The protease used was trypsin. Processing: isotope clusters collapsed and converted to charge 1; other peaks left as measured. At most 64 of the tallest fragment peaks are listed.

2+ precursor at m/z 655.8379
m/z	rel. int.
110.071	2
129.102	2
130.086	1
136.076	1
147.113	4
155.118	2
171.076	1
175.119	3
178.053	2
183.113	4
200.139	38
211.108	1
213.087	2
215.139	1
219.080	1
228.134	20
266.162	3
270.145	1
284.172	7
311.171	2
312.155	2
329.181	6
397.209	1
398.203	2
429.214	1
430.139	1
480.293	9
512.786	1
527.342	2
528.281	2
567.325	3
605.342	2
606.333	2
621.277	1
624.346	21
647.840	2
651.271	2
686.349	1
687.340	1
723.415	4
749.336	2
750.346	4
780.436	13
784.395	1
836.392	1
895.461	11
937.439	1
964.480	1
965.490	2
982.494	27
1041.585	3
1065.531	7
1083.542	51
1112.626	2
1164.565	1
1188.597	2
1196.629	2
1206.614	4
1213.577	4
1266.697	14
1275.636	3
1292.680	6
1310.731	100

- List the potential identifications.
  NLTSDGVGSPVHK
Posterior probability: 99%

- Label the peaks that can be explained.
  110.071 imm(H)
129.102 y1-H2O
130.086 y1-NH3
147.113 y1
200.139 a2
211.108 b2-NH3
215.139 LT internal
228.134 b2
266.162 y2-H2O
284.172 y2
311.171 b3-H2O
312.155 b3-NH3
329.181 b3
398.203 b4-H2O
480.293 y4
567.325 y5
606.333 y6-H2O
624.346 y6
723.415 y7
780.436 y8
895.461 y9
964.480 y10-H2O
965.490 y10-H2O 13C
982.494 y10
1065.531 y11-H2O
1083.542 y11
1164.565 b12
1196.629 y12

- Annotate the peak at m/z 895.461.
  The peak at m/z 895.461 is y9: the last 9 residues (DGVGSPVHK), charge 1+.

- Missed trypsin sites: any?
  Missed sites: 0.

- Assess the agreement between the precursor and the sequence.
  Error in ppm: -1.1 (calculated m/z 655.8386).

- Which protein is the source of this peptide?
  WD-40 repeat-containing protein MSI4-like (LOC104249793, A0A1U7YKH2, Nicotiana sylvestris), residues 349 to 361; number of other genes with the same peptide: 1.